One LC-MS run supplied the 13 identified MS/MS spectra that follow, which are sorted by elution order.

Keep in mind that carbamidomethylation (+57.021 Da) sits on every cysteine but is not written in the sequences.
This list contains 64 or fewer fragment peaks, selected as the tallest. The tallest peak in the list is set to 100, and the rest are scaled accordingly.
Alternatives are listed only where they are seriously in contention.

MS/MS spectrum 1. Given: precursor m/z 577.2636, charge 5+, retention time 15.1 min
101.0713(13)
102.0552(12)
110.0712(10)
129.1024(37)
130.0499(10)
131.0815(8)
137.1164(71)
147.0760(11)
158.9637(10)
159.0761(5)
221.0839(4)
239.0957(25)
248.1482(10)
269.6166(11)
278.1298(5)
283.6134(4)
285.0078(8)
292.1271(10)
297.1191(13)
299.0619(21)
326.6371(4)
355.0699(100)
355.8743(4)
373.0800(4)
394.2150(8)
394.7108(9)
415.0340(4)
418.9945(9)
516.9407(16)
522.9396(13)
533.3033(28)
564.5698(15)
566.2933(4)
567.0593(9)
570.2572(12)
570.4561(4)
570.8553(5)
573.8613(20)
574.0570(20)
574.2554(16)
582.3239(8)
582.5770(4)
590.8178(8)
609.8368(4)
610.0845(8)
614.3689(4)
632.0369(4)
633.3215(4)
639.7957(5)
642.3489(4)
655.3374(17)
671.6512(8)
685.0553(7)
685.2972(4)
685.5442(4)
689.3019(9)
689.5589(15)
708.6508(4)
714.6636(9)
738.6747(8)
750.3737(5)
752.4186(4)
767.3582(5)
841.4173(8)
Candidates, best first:
1. KDDSHSAEDSEDEKEDHKNVRQQR, fairly high, 90%
Modifications: none
Bond coverage: 8 of 23
Protein: Nuclear ubiquitous casein and cyclin-dependent kinase substrate 1 (NUCKS1, Q9H1E3)
Assignments:
- immonium Q, 101.0713
- immonium E, 102.0552
- immonium H, 110.0712
- b5-NH3^2, 283.6134
- b5^2, 292.1271
- b6-H2O^2, 326.6371
- y8^3, 355.8743
- y9^3, 394.2150
- y12^3, 522.9396
- y8^2, 533.3033
- precursor-NH3^5, 573.8613
- precursor-NH3^5 iso1, 574.0570
- precursor-NH3^5 iso2, 574.2554
- y9^2, 590.8178
- y10^2, 655.3374
- y16^3, 671.6512
- y17^3, 714.6636
- y19^3, 767.3582
- y13^2, 841.4173

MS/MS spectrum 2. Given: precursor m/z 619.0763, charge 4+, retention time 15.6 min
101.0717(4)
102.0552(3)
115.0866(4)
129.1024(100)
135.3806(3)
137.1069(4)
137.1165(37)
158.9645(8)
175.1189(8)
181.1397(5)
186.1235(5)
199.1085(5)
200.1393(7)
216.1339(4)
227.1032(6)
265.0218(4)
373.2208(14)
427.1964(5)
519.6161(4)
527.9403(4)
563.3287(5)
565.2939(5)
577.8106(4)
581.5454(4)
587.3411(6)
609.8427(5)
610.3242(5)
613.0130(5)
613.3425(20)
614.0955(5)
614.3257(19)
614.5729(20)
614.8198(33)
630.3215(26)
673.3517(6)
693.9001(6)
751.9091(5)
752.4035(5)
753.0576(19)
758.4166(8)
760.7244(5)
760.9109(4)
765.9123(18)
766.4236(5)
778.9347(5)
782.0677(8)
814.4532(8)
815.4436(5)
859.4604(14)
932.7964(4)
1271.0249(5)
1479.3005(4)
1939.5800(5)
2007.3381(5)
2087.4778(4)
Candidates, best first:
1. RKSPENTEGKDGSKVTKQEPTR isolated at M+1, fairly high, 85%
Modifications: none
Bond coverage: 8 of 21
Protein: High mobility group nucleosome-binding domain-containing protein 3 (HMGN3, Q15651)
Assignments:
- immonium Q, 101.0717
- immonium E, 102.0552
- y1, 175.1189
- y3, 373.2208
- y10^2, 587.3411
- precursor-H2O^4, 614.3257
- precursor-NH3^4, 614.5729
- precursor-NH3^4 iso1, 614.8198
- y5, 630.3215
- y12^2, 673.3517
- y6, 758.4166
- y14^2, 765.9123
- y7, 859.4604

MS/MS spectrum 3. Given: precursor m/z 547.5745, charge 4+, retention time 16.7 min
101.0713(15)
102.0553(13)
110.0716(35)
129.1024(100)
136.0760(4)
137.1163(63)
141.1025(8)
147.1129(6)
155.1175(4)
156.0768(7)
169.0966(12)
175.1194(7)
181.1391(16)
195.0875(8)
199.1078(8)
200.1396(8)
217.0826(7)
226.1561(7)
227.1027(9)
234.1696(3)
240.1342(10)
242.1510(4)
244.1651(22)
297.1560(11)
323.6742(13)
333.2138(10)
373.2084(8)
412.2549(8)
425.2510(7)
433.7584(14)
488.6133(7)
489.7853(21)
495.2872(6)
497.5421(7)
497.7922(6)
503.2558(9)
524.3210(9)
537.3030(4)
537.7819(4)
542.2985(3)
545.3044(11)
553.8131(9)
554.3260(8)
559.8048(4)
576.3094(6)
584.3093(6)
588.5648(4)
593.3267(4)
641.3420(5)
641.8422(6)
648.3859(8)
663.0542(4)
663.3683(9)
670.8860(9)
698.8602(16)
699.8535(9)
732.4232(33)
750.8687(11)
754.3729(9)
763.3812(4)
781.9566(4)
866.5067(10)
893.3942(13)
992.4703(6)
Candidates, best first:
1. KAPAQKVPAQKATGQKAAPAPK isolated at M+1, fairly high, 85%
Modifications: none
Bond coverage: 9 of 21
Protein: Large ribosomal subunit protein eL14 (RPL14, P50914)
Assignments:
- immonium Q, 101.0713
- y1-H2O, 129.1024
- y1, 147.1129
- b2, 200.1396
- y2-H2O, 226.1561
- b5-NH3^2, 240.1342
- y5^2, 242.1510
- y2, 244.1651
- y4, 412.2549
- y15^3, 488.6133
- y20^4, 497.5421
- y20^4 iso1, 497.7922
- y6-NH3, 537.3030
- y6, 554.3260
- y13^2, 648.3859
- y20^3, 663.0542
- y15^2, 732.4232
- y16^2, 781.9566

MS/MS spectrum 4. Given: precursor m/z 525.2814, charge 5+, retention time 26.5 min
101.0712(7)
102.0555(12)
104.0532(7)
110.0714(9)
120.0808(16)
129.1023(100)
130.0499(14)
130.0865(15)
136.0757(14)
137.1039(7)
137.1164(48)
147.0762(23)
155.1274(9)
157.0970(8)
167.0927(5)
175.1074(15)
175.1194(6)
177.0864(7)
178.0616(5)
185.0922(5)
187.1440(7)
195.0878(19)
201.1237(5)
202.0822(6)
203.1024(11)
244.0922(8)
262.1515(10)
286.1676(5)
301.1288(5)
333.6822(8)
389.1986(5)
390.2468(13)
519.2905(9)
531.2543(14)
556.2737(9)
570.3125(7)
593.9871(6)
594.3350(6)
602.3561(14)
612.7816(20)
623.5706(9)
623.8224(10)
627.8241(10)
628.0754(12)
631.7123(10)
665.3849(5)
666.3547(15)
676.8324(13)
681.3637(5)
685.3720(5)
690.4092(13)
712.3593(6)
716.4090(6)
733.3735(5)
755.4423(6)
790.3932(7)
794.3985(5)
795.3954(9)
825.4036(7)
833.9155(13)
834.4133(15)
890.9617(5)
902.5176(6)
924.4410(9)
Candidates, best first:
1. IKKTQDQISNIKYHEEFEKSR isolated at M+1, fairly high, 90%
Modifications: none
Bond coverage: 13 of 20
Protein: LIM and SH3 domain protein 1 (LASP1, Q14847)
Assignments:
- immonium Q, 101.0712
- immonium E, 102.0555
- immonium H, 110.0714
- immonium F, 120.0808
- immonium Y, 136.0757
- y1, 175.1194
- y2, 262.1515
- y5^2, 333.6822
- y6-H2O^2, 389.1986
- y3, 390.2468
- y4, 519.2905
- y8^2, 531.2543
- y13^3, 556.2737
- b10-NH3^2, 570.3125
- y9^2, 612.7816
- y5, 666.3547
- y10^2, 676.8324
- b12-H2O^2, 690.4092
- y11^2, 733.3735
- y12^2, 790.3932
- y6, 795.3954
- y13-NH3^2, 825.4036
- y13^2, 833.9155
- y13^2 iso1, 834.4133
- y7, 924.4410

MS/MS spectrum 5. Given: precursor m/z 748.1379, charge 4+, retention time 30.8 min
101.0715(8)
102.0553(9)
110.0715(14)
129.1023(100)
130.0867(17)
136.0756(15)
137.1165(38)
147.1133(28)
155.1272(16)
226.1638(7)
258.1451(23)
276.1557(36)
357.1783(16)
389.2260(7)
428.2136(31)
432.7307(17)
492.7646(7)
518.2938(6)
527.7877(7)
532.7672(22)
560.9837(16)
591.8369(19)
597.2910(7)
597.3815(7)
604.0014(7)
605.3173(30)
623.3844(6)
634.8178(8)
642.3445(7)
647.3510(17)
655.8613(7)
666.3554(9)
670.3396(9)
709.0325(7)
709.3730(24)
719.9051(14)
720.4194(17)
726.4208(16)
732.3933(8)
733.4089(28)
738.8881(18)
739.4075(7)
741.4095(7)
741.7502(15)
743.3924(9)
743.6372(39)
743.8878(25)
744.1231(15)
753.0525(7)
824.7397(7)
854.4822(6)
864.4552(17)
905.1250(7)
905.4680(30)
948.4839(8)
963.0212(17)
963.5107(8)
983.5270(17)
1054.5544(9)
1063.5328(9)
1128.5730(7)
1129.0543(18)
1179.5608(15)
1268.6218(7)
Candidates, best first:
1. LRAKQEQEAKQKLEEDAEMKSLEEK isolated at M+1, fairly high, 90%
Modifications: none
Bond coverage: 16 of 24
Protein: Lupus La protein (SSB, P05455)
Assignments:
- immonium Q, 101.0715
- immonium E, 102.0553
- y1-H2O, 129.1023
- y1-NH3, 130.0867
- y1, 147.1133
- b4-H2O^2, 226.1638
- y2-H2O, 258.1451
- y2, 276.1557
- y7^2, 432.7307
- b9^2, 527.7877
- y9^2, 532.7672
- b14^3, 560.9837
- b10^2, 591.8369
- b5, 597.3815
- b15^3, 604.0014
- y5, 605.3173
- b16^3, 642.3445
- b11-NH3^2, 647.3510
- b11^2, 655.8613
- b18^3, 709.0325
- b18^3 iso1, 709.3730
- b12^2, 719.9051
- b6, 726.4208
- y6, 733.4089
- precursor-H2O^4, 743.3924
- precursor-NH3^4, 743.6372
- precursor-NH3^4 iso1, 743.8878
- b7, 854.4822
- y7, 864.4552
- b23^3, 905.1250
- b16^2, 963.0212
- b8, 983.5270
- b9, 1054.5544
- b19^2, 1128.5730
- y10, 1179.5608

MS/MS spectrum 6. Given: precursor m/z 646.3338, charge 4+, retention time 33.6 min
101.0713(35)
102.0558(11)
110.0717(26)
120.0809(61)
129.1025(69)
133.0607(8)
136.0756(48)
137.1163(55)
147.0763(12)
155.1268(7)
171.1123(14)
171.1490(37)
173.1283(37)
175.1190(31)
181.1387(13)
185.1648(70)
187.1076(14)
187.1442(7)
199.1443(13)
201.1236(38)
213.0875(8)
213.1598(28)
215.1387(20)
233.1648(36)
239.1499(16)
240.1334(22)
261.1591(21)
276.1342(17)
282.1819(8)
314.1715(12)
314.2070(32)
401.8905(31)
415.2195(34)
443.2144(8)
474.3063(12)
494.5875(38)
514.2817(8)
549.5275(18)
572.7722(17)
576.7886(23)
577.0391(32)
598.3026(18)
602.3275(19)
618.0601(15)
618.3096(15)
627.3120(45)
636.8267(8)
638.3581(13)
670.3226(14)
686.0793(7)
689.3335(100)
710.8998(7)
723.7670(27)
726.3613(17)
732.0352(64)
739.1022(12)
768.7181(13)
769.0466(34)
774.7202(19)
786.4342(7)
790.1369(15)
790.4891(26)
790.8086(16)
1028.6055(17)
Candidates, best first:
1. IFQKGESPVDYDGGRTRSDIVSR, fairly high, 90%
Modifications: none
Bond coverage: 11 of 22
Protein: Protein disulfide-isomerase A6 (PDIA6, Q15084)
Assignments:
- immonium Q, 101.0713
- immonium E, 102.0558
- immonium F, 120.0809
- immonium Y, 136.0756
- y1, 175.1190
- a2, 233.1648
- b2, 261.1591
- y11^3, 401.8905
- int. SDIV, 415.2195
- y4, 474.3063
- y13^3, 494.5875
- y16^3, 598.3026
- y11^2, 602.3275
- y22^4, 618.0601
- y22^4 iso1, 618.3096
- y17^3, 627.3120
- y18^3, 670.3226
- y19^3, 689.3335
- y20^3, 732.0352
- y21^3, 774.7202

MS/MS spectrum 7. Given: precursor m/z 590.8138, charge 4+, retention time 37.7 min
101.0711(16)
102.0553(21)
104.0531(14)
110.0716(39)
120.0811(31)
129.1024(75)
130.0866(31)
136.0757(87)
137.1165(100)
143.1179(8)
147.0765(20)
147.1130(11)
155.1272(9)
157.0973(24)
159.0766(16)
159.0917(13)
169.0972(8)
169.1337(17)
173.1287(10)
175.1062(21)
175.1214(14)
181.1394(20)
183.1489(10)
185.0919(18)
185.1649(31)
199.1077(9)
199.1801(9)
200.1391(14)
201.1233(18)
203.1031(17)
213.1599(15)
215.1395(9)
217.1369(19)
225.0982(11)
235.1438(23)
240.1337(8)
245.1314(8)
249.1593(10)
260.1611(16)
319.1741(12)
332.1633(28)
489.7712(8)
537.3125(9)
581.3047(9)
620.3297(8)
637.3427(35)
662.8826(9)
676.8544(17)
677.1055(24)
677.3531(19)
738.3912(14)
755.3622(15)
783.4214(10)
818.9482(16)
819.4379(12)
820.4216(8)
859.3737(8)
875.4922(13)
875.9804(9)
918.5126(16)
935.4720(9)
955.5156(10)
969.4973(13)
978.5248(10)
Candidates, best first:
1. TTTGSYIAN(+0.98)RVTDKLTPIHDR, fairly high, 90%
Modifications: deamidation on N9
Bond coverage: 7 of 20
Protein: Proteasome subunit beta type-6 (PSMB6, P28072)
Assignments:
- immonium H, 110.0716
- immonium Y, 136.0757
- a2, 175.1062
- y1, 175.1214
- b2-H2O, 185.0919
- b2, 203.1031
- y5^2, 319.1741
- y5, 637.3427
- y6, 738.3912
- y13^2, 783.4214
- y14^2, 818.9482
- y15^2, 875.4922

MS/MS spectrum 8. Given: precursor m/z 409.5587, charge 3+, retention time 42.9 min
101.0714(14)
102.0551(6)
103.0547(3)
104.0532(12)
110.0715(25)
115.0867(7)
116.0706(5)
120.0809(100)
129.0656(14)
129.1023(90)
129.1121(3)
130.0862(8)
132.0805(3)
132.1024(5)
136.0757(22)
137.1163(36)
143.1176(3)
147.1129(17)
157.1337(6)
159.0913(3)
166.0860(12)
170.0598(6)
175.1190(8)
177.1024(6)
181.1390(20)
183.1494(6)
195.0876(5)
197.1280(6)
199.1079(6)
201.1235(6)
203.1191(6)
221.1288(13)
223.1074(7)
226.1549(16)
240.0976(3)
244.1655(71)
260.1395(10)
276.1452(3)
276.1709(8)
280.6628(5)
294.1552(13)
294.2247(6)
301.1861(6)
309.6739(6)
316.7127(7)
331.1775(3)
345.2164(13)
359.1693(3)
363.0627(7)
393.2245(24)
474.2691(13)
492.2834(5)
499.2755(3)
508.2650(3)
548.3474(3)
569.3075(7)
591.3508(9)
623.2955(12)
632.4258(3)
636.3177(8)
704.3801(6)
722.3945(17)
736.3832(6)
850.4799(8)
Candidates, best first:
1. AGTFKMVFTPK, high, 99%
Modifications: none
Bond coverage: 9 of 10
Protein: Isocitrate dehydrogenase [NADP], mitochondrial (IDH2, P48735)
Assignments:
- a2, 101.0714
- immonium M, 104.0532
- immonium F, 120.0809
- b2, 129.0656
- y1-H2O, 129.1023
- y1-NH3, 130.0862
- y1, 147.1129
- int. TP, 199.1079
- y2-H2O, 226.1549
- y2, 244.1655
- int. FK, 276.1709
- y3, 345.2164
- b4-H2O, 359.1693
- y4-H2O, 474.2691
- y4, 492.2834
- y8^2, 499.2755
- y10-H2O^2, 569.3075
- y5, 591.3508
- b6, 636.3177
- y6-H2O, 704.3801
- y6, 722.3945
- y7, 850.4799

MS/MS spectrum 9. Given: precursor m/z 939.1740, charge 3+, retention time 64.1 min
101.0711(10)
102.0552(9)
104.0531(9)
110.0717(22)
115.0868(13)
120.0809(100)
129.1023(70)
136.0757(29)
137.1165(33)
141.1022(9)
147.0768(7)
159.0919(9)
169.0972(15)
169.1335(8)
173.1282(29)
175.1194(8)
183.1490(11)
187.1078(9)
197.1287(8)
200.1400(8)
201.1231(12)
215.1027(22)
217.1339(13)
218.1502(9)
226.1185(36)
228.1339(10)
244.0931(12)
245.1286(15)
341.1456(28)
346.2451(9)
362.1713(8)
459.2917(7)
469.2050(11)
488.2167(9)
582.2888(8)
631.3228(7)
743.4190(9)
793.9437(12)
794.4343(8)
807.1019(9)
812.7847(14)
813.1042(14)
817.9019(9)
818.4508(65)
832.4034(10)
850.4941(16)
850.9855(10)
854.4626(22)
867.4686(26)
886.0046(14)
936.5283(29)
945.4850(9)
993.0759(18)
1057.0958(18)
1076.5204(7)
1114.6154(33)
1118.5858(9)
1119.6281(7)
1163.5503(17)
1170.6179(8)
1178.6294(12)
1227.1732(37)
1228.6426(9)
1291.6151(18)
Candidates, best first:
1. VDFPQDQLTALTGRIQEAGTEVVKAK isolated at M+1, fairly high, 90%
Modifications: none
Bond coverage: 13 of 25
Protein: Malate dehydrogenase, mitochondrial (MDH2, P40926)
Assignments:
- immonium Q, 101.0711
- immonium E, 102.0552
- immonium F, 120.0809
- y1-H2O, 129.1023
- a2, 187.1078
- y2-H2O, 200.1400
- y2-NH3, 201.1231
- b2, 215.1027
- y2, 218.1502
- int. PQD, 341.1456
- y3, 346.2451
- b3, 362.1713
- int. PQDQ, 469.2050
- int. DFPQ, 488.2167
- int. PQDQL, 582.2888
- y14^2, 743.4190
- y15^2, 793.9437
- y23^3, 818.4508
- y16^2, 850.4941
- y24^3, 867.4686
- y17^2, 886.0046
- y18^2, 936.5283
- y19^2, 993.0759
- y20^2, 1057.0958
- y21^2, 1114.6154
- y22^2, 1178.6294
- y23^2, 1227.1732
- b11, 1228.6426

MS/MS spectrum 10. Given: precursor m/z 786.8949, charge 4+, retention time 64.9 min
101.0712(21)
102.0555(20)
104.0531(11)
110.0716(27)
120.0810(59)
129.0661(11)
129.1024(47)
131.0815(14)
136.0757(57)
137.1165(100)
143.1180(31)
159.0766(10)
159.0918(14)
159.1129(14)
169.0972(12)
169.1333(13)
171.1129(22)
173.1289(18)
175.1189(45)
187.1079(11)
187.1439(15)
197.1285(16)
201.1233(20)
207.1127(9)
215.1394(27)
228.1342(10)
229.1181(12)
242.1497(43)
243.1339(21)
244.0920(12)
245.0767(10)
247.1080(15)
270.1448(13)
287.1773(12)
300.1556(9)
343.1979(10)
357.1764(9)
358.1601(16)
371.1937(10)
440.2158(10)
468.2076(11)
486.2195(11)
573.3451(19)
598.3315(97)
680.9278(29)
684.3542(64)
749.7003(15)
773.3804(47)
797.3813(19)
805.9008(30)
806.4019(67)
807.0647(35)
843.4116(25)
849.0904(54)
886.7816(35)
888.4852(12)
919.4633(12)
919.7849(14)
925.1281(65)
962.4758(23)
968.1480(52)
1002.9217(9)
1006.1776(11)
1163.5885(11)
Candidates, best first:
1. AGLEDLQVAFRAFDQDGDGHITVDELRR isolated at M+1, fairly high, 90%
Modifications: none
Bond coverage: 14 of 27
Protein: Calmodulin-like protein 5 (CALML5, Q9NZT1)
Assignments:
- a2, 101.0712
- immonium E, 102.0555
- immonium H, 110.0716
- immonium F, 120.0810
- b2, 129.0661
- int. GL-CO, 143.1180
- int. GL, 171.1129
- int. TV-CO, 173.1289
- y1, 175.1189
- int. IT-CO, 187.1439
- int. IT-H2O, 197.1285
- int. TV, 201.1233
- int. IT, 215.1394
- int. QV, 228.1342
- int. DL, 229.1181
- b3, 242.1497
- int. LE, 243.1339
- int. DQ, 244.0920
- int. ED, 245.0767
- y4^2, 287.1773
- int. GLE, 300.1556
- a4, 343.1979
- int. DLQ, 357.1764
- int. LED, 358.1601
- b4, 371.1937
- b5-H2O, 468.2076
- b5, 486.2195
- y4, 573.3451
- y10^2, 598.3315
- y12^2, 684.3542
- y19^3, 749.7003
- y20^3, 773.3804
- y14-NH3^2, 797.3813
- y14^2, 805.9008
- y21^3, 806.4019
- y22^3, 849.0904
- y23^3, 886.7816
- y7, 888.4852
- y24^3, 925.1281
- y25^3, 968.1480

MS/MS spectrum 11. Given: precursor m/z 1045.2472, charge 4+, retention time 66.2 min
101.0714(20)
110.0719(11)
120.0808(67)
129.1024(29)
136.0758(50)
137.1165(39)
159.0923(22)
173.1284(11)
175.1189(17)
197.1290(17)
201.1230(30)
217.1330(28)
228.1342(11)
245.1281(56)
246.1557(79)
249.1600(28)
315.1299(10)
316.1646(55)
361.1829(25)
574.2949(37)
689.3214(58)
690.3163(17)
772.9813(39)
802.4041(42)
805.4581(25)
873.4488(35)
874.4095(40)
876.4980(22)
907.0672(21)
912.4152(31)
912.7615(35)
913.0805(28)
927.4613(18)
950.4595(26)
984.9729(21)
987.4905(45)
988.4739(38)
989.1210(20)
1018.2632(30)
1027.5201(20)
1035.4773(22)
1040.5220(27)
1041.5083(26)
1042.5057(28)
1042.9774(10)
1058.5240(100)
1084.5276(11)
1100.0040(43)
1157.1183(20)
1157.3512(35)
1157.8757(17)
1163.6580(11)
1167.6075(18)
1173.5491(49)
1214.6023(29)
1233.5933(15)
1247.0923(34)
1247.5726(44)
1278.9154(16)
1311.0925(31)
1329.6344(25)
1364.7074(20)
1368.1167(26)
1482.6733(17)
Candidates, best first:
1. VTSHQNRVGPDTERIYDDDFFQNLDGVANALDNVDAR isolated at M+1, fairly high, 85%
Modifications: none
Bond coverage: 20 of 36
Protein: Ubiquitin-like modifier-activating enzyme 1 (UBA1, P22314)
Assignments:
- immonium Q, 101.0714
- immonium H, 110.0719
- immonium F, 120.0808
- immonium Y, 136.0758
- a2, 173.1284
- y1, 175.1189
- b2, 201.1230
- int. NL, 228.1342
- y2, 246.1557
- y3, 361.1829
- y5, 574.2949
- y6, 689.3214
- y7, 802.4041
- y8, 873.4488
- b22^3, 874.4095
- b23^3, 912.4152
- b16^2, 927.4613
- b17^2, 984.9729
- y9, 987.4905
- b25^3, 988.4739
- y10-H2O, 1040.5220
- y10-NH3, 1041.5083
- b18^2, 1042.5057
- y10, 1058.5240
- b19^2, 1100.0040
- b20^2, 1173.5491
- y12, 1214.6023
- b21^2, 1247.0923
- b22^2, 1311.0925
- y13, 1329.6344
- b23^2, 1368.1167

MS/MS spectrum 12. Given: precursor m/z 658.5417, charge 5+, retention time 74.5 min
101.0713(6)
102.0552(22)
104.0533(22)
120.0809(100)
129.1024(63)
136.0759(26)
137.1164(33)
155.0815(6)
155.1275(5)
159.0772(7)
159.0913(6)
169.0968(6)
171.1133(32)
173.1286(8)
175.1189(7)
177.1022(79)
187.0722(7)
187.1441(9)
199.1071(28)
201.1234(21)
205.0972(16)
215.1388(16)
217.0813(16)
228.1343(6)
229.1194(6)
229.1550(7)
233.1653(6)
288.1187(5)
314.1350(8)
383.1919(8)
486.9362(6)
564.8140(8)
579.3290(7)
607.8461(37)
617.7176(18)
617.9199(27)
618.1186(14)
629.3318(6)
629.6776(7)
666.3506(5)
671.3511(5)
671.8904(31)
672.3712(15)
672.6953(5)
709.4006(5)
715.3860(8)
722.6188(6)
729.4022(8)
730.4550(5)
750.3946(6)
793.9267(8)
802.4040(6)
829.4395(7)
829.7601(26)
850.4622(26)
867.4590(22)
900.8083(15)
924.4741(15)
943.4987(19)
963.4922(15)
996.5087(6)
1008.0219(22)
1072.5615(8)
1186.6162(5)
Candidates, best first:
1. GFPTDATLDDIKEWLEDKGQVLNIQMRR, high, 99%
Modifications: none
Bond coverage: 14 of 27
Protein: Lupus La protein (SSB, P05455)
Assignments:
- immonium Q, 101.0713
- immonium E, 102.0552
- immonium M, 104.0533
- immonium F, 120.0809
- int. DA-CO, 159.0772
- immonium W, 159.0913
- int. PT-CO, 171.1133
- y1, 175.1189
- a2, 177.1022
- int. DA, 187.0722
- int. TL-CO, 187.1441
- int. PT, 199.1071
- int. LD-CO, 201.1234
- b2, 205.0972
- int. TL, 215.1388
- int. TD, 217.0813
- int. QV, 228.1343
- int. LD, 229.1194
- int. TDA, 288.1187
- int. PTD, 314.1350
- y9^2, 579.3290
- y10^2, 607.8461
- y26^5, 617.7176
- y26^5 iso1, 617.9199
- y26^5 iso2, 618.1186
- y15^3, 629.3318
- y11^2, 671.8904
- y12^2, 729.4022
- y13^2, 793.9267
- y20^3, 829.4395
- y14^2, 850.4622
- y22^3, 900.8083
- y23^3, 924.4741
- y15^2, 943.4987
- y25^3, 996.5087
- y16^2, 1008.0219

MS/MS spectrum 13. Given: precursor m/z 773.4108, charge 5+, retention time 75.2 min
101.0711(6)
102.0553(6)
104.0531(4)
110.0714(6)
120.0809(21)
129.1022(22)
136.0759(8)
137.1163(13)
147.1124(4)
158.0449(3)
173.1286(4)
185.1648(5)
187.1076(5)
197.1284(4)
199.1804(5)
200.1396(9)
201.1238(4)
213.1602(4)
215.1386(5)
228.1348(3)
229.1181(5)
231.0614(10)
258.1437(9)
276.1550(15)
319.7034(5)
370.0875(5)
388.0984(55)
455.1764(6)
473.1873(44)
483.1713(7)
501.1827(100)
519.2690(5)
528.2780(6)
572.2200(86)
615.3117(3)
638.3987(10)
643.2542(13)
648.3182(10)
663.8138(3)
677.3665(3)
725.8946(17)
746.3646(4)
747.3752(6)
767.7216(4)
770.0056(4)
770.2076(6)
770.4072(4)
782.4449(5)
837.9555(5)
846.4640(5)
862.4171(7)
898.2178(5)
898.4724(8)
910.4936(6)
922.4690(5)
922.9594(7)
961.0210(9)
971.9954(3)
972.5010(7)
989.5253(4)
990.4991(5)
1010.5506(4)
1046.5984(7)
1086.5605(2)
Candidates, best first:
1. (-17.03)-QEGRKDSLSVNEFKELVTQQLPHLLKDVGSLDEK, fairly high, 90%
Modifications: cyclisation to pyroglutamate on the N-terminus
Bond coverage: 15 of 33
Protein: Protein S100-A13 (S100A13, Q99584)
Assignments:
- immonium Q, 101.0711
- immonium E, 102.0553
- immonium H, 110.0714
- immonium F, 120.0809
- y1-H2O, 129.1022
- y1, 147.1124
- y2-H2O, 258.1437
- y2, 276.1550
- b16^3, 615.3117
- y6, 648.3182
- b12^2, 663.8138
- y12^2, 677.3665
- y13^2, 725.8946
- y7, 747.3752
- precursor-NH3^5, 770.0056
- precursor-NH3^5 iso1, 770.2076
- precursor-NH3^5 iso2, 770.4072
- y14^2, 782.4449
- y15-NH3^2, 837.9555
- y15^2, 846.4640
- y8, 862.4171
- y16^2, 910.4936
- b16^2, 922.4690
- y17^2, 961.0210
- b17^2, 971.9954
- y9-H2O, 972.5010
- y26^3, 989.5253
- y9, 990.4991
- y18^2, 1010.5506
- b19^2, 1086.5605

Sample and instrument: The material is from Homo sapiens. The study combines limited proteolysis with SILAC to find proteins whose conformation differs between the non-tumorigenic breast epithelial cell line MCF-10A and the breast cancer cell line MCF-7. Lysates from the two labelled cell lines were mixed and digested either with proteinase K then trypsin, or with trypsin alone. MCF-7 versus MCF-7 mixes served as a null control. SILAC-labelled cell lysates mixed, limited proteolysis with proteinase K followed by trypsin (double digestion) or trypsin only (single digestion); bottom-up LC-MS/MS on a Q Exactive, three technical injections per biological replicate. Conditions of this sample: strain: MCF-7; material: cell lysate; method: SILAC, Q Exactive; silac pair: MCF-7 vs MCF-7 control. Proteolysis: trypsin. MS2 fragmentation method: HCD.